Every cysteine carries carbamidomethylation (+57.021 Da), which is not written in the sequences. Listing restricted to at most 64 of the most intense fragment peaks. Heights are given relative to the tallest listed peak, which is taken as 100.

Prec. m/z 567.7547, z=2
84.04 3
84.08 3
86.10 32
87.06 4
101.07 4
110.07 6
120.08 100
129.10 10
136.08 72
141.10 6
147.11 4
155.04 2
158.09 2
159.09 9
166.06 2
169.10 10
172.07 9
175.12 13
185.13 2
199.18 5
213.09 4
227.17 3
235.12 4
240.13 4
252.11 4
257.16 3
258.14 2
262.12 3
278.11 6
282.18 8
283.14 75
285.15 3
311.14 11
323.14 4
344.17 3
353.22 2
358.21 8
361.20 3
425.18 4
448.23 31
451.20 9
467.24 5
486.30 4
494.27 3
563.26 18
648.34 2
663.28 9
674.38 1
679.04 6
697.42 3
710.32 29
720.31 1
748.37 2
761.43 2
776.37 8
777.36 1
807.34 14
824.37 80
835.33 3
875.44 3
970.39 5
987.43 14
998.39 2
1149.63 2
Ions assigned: [(175.12, "y1 +R"), (361.20, "y2 +W"), (448.23, "y3 +S"), (563.26, "y4 +D"), (710.32, "y5 +F"), (824.37, "y6 +N"), (987.43, "y7 +Y"), (311.14, "b2 +FY"), (425.18, "b3 +N"), (158.09, "y1-NH3"), (344.17, "y2-NH3"), (807.34, "y6-NH3"), (283.14, "a2"), (262.12, "int(NF)"), (278.11, "int(YN)"), (87.06, "Imm-N"), (120.08, "Imm-F"), (136.08, "Imm-Y"), (159.09, "Imm-W")]
Best hit: FYNFDSWR
Confidence: firm, 99%
Mods: none
Elemental formula: C55H67N13O14
Calculated monoisotopic mass: 1133.4930 Da
Mass error: +1.6 ppm
Cleavages seen: 7 of 7
Protein's organism: Sordaria macrospora
Precursor neutral mass: 1133.495 Da
Specificity: one end was not made by the enzyme
Order not shown by the fragments: none

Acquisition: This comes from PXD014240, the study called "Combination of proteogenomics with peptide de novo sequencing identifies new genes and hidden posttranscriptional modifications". The sample originates from Sordaria macrospora. Recorded for this sample: strain: R19027 (wild type); genotype: wild type; genome: PRJNA391581; material: mycelium; time: 7 days; medium: BMM liquid medium; method: trypsin digestion, pH 8. enzyme=trypsin.